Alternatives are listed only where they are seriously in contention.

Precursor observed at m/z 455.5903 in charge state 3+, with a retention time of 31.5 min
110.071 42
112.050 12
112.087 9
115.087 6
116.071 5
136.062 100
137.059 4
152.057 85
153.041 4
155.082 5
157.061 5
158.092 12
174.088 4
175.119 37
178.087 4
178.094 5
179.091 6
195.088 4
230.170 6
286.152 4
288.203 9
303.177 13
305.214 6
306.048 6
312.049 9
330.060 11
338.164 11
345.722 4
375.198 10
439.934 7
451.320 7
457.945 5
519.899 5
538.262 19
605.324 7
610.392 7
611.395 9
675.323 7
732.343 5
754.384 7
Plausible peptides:
- (+304.21)-SRNTAVEQR (prob. 90%)
Elemental formula: C49[13C]7H98N18[15N]2O19; Theoretical neutral mass: 1363.7493 Da; Error: -0.1 ppm; Intensity explained: 15%; Backbone bonds with an ion: 2 of 8; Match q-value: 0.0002; Source protein: Supervillin (SVIL, O95425); Location: 718-726; Species: Homo sapiens; Stretches of unproven order: S1-E7
Marked peaks: [(112.087, "Imm-R-NH3"), (158.092, "y1-NH3"), (175.119, "y1"), (286.152, "y2-NH3"), (303.177, "y2"), (305.214, "tag ion")]

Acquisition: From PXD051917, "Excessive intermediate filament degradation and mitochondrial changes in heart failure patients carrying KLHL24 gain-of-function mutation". Source organism: Homo sapiens. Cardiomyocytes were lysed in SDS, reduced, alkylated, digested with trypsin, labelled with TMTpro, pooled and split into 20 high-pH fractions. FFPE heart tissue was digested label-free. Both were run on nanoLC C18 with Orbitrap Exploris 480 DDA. The enzyme used for digestion was trypsin. Which instrument and fragmentation? Orbitrap Exploris 480 and HCD.